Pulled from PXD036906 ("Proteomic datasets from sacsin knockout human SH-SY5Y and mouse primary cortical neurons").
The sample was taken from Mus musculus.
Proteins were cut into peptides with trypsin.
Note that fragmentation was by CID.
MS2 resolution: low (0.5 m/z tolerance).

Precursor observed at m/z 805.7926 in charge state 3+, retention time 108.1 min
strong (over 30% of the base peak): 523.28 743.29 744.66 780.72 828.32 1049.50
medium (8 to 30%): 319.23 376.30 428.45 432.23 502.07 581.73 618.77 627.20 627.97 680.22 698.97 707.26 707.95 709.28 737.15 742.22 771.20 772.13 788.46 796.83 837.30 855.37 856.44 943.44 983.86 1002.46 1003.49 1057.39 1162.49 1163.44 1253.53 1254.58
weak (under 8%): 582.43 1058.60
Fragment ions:
mz,ion
432.23,y4
743.29,y7
856.44,y8
943.44,y9
1057.39,y10
1253.53,y12
627.20,y12^2
707.26,y13^2
742.22,b5
855.37,b6
1002.46,b7
1162.49,b8
581.73,b8^2
680.22,b10^2
737.15,b11^2
1049.50,b17^2
780.72,y14^2 or b12^2
828.32,b13-H2O^2 or y15-H2O^2
837.30,y15^2 or b13^2
1003.49,b7 isotope
Shortlist:
1. [TMT6plex]-LTVQALFC[Carbamidomethyl]PVNSIPTLLSGR (99%)
Elemental formula: C106[13C]4H184N27[15N]O30S
Theoretical neutral mass: 2414.3558 Da
Bonds covered: 10 of 19
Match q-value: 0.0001
Precursor neutral mass: 2414.356 Da
Order not fixed by the main ion series: L1-A5, P9-V10, P14-L16, S18-R20